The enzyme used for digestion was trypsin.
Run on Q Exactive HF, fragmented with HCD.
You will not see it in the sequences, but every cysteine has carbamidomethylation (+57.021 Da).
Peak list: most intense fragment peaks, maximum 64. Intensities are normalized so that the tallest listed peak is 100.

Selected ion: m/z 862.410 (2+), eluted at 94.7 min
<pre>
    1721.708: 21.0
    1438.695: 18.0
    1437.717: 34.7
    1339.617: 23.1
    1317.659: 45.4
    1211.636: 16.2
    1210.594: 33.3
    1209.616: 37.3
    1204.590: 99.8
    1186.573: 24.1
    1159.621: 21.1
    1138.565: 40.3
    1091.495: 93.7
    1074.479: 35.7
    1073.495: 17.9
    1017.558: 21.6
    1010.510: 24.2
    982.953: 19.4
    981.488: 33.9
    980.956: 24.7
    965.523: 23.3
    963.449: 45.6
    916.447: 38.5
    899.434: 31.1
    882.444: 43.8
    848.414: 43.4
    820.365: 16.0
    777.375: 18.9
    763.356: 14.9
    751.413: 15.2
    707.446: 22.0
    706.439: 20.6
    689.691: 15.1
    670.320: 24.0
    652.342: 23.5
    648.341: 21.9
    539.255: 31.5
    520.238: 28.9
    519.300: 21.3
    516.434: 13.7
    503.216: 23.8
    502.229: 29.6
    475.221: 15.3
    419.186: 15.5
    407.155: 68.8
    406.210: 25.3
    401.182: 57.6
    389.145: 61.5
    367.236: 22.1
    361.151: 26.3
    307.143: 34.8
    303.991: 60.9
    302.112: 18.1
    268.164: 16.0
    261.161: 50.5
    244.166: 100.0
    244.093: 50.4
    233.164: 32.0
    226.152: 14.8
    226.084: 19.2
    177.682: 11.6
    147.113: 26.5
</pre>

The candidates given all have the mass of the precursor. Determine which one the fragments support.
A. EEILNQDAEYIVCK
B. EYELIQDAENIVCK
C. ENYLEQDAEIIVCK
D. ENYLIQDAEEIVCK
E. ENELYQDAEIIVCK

Answer: D

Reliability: 99%
Marked peaks:
1204.590 y10
1091.495 y9
407.155 b3
389.145 b3-18
244.093 b2
963.449 y8
1317.659 y11
848.414 y7
1074.479 y9-17
307.143 y2
502.229 b4-18
520.238 b4
147.113 y1
406.210 y3
1186.573 y10-18
503.216 b4-17
648.341 y5
519.300 y4
226.084 b2-18
777.375 y6
1073.495 y9-18
Likely interfering peptide: VWDLAQQMVLNSYR (2+), giving b3 401.182, y4 539.255, y5 652.342, y6 751.413, y7 882.444, y8 1010.510, y9 1138.565, y12 1437.717